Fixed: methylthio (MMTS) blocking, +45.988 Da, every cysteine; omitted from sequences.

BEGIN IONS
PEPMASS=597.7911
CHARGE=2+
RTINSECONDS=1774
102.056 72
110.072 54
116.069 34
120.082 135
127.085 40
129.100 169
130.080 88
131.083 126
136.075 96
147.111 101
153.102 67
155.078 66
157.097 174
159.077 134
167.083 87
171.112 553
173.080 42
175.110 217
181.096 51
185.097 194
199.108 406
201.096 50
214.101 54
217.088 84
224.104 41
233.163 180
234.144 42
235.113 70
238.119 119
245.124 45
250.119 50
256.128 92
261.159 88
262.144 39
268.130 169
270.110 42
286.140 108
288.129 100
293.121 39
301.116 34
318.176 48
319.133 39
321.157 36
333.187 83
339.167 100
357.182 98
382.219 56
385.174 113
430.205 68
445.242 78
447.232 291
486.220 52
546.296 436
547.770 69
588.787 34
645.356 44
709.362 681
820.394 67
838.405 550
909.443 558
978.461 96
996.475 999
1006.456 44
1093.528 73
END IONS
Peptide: TPSAEYVNASR (0.99)
Monoisotopic mass: 1193.5677 Da | Precursor mass error: -0.0 ppm | Intensity explained: 68% | Bond coverage: 8 of 10 | Neutral mass: 1193.568 Da | Order not fixed by the main ion series: A9-R11
Explained peaks:
* 102.056 = E immonium
* 131.083 = SA-CO internal
* 136.075 = Y immonium
* 159.077 = SA internal
* 171.112 = a(2)+
* 181.096 = b(2)-H2O+
* 199.108 = b(2)+
* 238.119 = PSA-H2O internal
* 245.124 = y(2)-NH3+
* 256.128 = PSA internal
* 268.130 = b(3)-H2O+
* 286.140 = b(3)+
* 333.187 = y(3)+
* 339.167 = b(4)-H2O+
* 385.174 = PSAE internal
* 430.205 = y(4)-NH3+
* 447.232 = y(4)+
* 486.220 = b(5)+
* 546.296 = y(5)+
* 588.787 = p-H2O++
* 709.362 = y(6)+
* 820.394 = y(7)-H2O+
* 838.405 = y(7)+
* 909.443 = y(8)+
* 978.461 = y(9)-H2O+
* 996.475 = y(9)+
* 1093.528 = y(10)+

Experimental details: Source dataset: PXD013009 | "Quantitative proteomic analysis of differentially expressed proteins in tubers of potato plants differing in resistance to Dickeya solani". Species of origin: Solanum tuberosum. Sample conditions: material: tuber tissue. Proteins were proteolysed with trypsin. Instrument | Q Exactive.